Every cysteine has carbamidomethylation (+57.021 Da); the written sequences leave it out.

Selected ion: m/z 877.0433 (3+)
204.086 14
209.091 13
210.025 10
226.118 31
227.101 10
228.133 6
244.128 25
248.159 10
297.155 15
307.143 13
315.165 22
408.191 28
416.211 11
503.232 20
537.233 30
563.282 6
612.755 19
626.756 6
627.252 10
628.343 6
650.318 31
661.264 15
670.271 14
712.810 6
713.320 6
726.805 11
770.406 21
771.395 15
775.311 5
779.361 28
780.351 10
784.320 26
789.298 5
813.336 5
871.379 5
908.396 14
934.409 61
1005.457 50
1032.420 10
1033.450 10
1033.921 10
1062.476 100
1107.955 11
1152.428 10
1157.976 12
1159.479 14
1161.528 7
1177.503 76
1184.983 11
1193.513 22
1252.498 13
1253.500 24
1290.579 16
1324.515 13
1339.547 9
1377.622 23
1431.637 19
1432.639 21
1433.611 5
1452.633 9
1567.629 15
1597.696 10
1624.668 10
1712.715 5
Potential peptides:
#1 DKATFGCHDGYSLDGPEEIECTK	very strong, 99%
Modified residues: only the fixed ones
Elemental formula: C110H165N29O42S2
Bond coverage: 17 of 22
Protein match: Beta-2-glycoprotein 1 (APOH, P02749)
Residues: 228-250
Precursor neutral mass: 2628.108 Da
Annotated peaks:
248.159 y2+
408.191 y3+
537.233 y4+
650.318 y5+
779.361 y6+
908.396 y7+
1005.457 y8+
503.232 y8++
1062.476 y9+
1177.503 y10+
1290.579 y11+
1377.622 y12+
1597.696 y14+
1712.715 y15+
1033.921 y18++
1157.976 y20++
1193.513 y21++
244.128 b2+
315.165 b3+
416.211 b4+
563.282 b5+
1032.420 b9+
1252.498 b11+
626.756 b11++
1339.547 b12+
670.271 b12++
1452.633 b13+
726.805 b13++
1567.629 b14+
784.320 b14++
1624.668 b15+
1159.479 y10-H2O+
1184.983 y21-NH3++
226.118 b2-H2O+
227.101 b2-NH3+
297.155 b3-H2O+
661.264 b12-H2O++
775.311 b14-H2O++
871.379 precursor-NH3+++

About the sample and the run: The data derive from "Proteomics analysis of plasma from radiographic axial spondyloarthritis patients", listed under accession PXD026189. Sample from Homo sapiens. Sample conditions: material: depleted plasma; treatment: adalimumab; clinical group: axial spondyloarthritis, non-responder. Digested with trypsin. MS/MS acquired on Q Exactive HF.